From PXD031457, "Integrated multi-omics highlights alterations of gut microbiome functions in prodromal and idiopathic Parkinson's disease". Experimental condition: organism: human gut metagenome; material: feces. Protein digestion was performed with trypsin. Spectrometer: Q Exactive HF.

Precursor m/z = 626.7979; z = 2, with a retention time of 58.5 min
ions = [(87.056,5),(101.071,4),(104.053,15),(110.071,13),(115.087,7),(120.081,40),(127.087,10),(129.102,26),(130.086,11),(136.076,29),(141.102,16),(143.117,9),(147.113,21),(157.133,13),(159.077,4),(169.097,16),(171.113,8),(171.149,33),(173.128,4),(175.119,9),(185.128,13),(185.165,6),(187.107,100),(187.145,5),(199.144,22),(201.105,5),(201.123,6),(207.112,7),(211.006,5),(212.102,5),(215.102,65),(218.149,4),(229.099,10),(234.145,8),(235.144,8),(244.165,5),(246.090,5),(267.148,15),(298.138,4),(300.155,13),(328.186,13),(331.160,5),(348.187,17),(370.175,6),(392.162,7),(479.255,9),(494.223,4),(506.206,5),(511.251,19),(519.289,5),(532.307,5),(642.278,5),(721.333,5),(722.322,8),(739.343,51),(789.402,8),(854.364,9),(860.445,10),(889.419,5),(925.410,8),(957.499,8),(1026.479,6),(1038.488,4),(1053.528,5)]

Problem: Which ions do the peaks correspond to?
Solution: 147.113 y1, 234.145 y2, 348.187 y3, 511.251 y4, 739.343 y6, 370.175 y6++, 854.364 y7, 925.410 y8, 1038.488 y9, 215.102 b2, 328.186 b3, 129.102 y1-H2O, 130.086 y1-NH3, 331.160 y3-NH3, 494.223 y4-NH3, 721.333 y6-H2O, 722.322 y6-NH3, 187.107 a2, 157.133 LA-CO internal, 185.128 LA internal, 201.105 PM-CO internal, 229.099 PM internal, 300.155 LAD internal, 392.162 PMY internal, 506.206 PMYN internal, 87.056 immonium N, 104.053 immonium M, 136.076 immonium Y

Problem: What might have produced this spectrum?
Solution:
  DVLADPMYNSK [confident]

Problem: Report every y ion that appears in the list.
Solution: y1, y2, y3, y4, y6, y7, y8 and y9.

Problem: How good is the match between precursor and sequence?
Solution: The calculated m/z equals 626.7975; accordingly, the error equals +0.6 ppm.

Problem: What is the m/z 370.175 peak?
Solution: Ion: y6++. m/z: 370.175. Corresponds to the last 6 residues (PMYNSK), charge 2+.

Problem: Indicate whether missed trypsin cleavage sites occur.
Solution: Count: 0.